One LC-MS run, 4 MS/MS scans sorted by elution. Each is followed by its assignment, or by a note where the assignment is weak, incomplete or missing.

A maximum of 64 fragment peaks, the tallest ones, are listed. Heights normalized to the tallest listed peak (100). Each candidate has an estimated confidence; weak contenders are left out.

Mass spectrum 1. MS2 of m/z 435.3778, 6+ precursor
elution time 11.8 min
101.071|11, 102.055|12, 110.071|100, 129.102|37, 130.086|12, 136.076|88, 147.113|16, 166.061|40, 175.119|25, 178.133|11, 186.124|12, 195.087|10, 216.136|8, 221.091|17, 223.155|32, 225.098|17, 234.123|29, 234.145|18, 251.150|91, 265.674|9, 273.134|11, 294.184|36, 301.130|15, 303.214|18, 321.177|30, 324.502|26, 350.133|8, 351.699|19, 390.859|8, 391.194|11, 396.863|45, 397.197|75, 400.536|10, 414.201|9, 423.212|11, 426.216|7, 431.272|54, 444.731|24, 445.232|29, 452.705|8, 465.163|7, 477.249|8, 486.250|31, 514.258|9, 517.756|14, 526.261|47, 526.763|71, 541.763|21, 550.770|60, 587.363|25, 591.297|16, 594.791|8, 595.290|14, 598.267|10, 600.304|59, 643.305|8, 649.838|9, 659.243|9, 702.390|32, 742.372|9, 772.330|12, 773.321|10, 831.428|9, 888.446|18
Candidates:
- N[+0.9840]SHQNKGHYQNVVEVREEHSSK	0.35
- NSHQN[+0.9840]KGHYQNVVEVREEHSSK	0.30
- NSHQ[+0.9840]NKGHYQNVVEVREEHSSK	0.15
- none of these	0.20
Localization is not certain.
Matched peaks for the leading candidate: 147.113 (y1) | 234.145 (y2) | 321.177 (y3) | 486.250 (y8++) | 324.502 (y8+++) | 550.770 (y9++) | 600.304 (y10++) | 400.536 (y10+++) | 649.838 (y11++) | 514.258 (y13+++) | 452.705 (b8++) | 598.267 (b10++) | 129.102 (y1-H2O) | 130.086 (y1-NH3) | 216.136 (y2-H2O) | 477.249 (y8-H2O++) | 541.763 (y9-H2O++) | 591.297 (y10-H2O++) | 101.071 (immonium Q) | 102.055 (immonium E) | 110.071 (immonium H) | 136.076 (immonium Y)

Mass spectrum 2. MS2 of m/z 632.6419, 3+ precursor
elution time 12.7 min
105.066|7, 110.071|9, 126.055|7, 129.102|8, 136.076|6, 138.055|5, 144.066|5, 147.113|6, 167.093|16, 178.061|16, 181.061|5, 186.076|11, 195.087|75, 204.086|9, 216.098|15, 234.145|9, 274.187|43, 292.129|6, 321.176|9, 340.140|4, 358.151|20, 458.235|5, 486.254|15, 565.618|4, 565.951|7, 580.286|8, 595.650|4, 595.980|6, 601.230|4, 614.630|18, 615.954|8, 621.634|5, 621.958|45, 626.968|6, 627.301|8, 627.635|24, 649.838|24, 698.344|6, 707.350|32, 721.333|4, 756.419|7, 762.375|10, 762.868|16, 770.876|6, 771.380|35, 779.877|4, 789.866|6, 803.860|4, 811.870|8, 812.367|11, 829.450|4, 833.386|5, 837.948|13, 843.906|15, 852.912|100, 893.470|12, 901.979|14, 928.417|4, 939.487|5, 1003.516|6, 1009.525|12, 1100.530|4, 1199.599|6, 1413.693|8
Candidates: none found

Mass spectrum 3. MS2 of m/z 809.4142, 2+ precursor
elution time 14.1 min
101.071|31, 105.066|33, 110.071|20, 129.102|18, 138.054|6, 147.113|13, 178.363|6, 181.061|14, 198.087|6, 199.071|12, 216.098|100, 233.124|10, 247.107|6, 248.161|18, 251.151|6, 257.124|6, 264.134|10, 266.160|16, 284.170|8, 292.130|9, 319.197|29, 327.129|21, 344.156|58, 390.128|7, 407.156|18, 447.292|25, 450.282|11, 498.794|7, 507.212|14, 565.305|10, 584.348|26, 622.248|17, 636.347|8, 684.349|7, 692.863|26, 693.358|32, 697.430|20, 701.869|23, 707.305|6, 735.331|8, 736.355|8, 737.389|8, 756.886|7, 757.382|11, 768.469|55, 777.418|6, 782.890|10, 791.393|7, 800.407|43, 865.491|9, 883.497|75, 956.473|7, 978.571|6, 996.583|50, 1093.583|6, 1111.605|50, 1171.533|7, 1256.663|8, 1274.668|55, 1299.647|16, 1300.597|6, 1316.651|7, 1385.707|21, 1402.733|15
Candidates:
- SQQYDLN[+0.9840]ALHKATK	0.99
Precursor mass error: -1.2 ppm
Source protein: Semenogelin-2 (SEMG2, Q02383)
Position in protein: 82-95
Order not fixed by the main ion series: S1-Q2
Matched peaks: 147.113 (y1) | 248.161 (y2) | 319.197 (y3) | 447.292 (y4) | 584.348 (y5) | 697.430 (y6) | 768.469 (y7) | 883.497 (y8) | 996.583 (y9) | 498.794 (y9++) | 1111.605 (y10) | 1274.668 (y11) | 1402.733 (y12) | 701.869 (y12++) | 216.098 (b2) | 344.156 (b3) | 507.212 (b4) | 622.248 (b5) | 735.331 (b6) | 1171.533 (b10) | 1299.647 (b11) | 736.355 (b13++) | 129.102 (y1-H2O) | 865.491 (y8-H2O) | 978.571 (y9-H2O) | 1093.583 (y10-H2O) | 1256.663 (y11-H2O) | 1385.707 (y12-NH3) | 692.863 (y12-H2O++) | 693.358 (y12-NH3++) | 756.886 (y13-H2O++) | 757.382 (y13-NH3++) | 198.087 (b2-H2O) | 199.071 (b2-NH3) | 327.129 (b3-NH3) | 800.407 (p-H2O++) | 251.151 (int(LH)) | 257.124 (int(QQ)) | 264.134 (int(QY-CO)) | 266.160 (int(HK)) | 292.130 (int(QY)) | 407.156 (int(QYD)) | 450.282 (int(ALHK)) | 101.071 (immonium Q) | 110.071 (immonium H)

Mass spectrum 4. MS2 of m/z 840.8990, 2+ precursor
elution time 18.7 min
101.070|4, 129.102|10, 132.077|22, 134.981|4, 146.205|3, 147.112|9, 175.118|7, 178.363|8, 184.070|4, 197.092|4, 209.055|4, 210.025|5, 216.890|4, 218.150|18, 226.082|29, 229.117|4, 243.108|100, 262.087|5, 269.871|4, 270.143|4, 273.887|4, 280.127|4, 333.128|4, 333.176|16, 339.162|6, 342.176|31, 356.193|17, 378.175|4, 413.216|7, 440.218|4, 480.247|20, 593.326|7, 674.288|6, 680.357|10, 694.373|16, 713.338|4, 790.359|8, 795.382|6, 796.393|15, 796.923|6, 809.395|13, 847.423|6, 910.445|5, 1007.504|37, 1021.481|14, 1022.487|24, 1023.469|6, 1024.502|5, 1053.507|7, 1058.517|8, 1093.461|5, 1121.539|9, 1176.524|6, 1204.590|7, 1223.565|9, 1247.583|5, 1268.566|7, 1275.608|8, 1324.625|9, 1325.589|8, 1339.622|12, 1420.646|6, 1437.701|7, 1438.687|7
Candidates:
- NQVAM[+15.9949]NPTN[+0.9840]TIFDAK	0.99
Precursor mass error: +0.6 ppm
Source protein: Heat shock-related 70 kDa protein 2 (HSPA2, P54652)
Position in protein: 58-72
Order not fixed by the main ion series: N1-Q2
Matched peaks: 147.112 (y1) | 218.150 (y2) | 333.176 (y3) | 480.247 (y4) | 593.326 (y5) | 694.373 (y6) | 809.395 (y7) | 910.445 (y8) | 1007.504 (y9) | 1121.539 (y10) | 1268.566 (y11) | 1339.622 (y12) | 1438.687 (y13) | 243.108 (b2) | 342.176 (b3) | 413.216 (b4) | 674.288 (b6) | 129.102 (y1-H2O) | 226.082 (b2-NH3) | 262.087 (int(M[+15.9949]N)) | 101.070 (immonium Q)

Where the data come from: Material from Homo sapiens was analysed. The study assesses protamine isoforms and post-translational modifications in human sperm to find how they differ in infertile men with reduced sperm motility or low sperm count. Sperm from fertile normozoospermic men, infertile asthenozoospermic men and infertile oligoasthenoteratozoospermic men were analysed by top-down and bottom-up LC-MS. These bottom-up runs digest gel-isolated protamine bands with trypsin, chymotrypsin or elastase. Sample details: material: sperm; extract: acid-extracted protamines, gel bands of protamine 1 and 2. Digestion: trypsin. The data come from Orbitrap Fusion Lumos.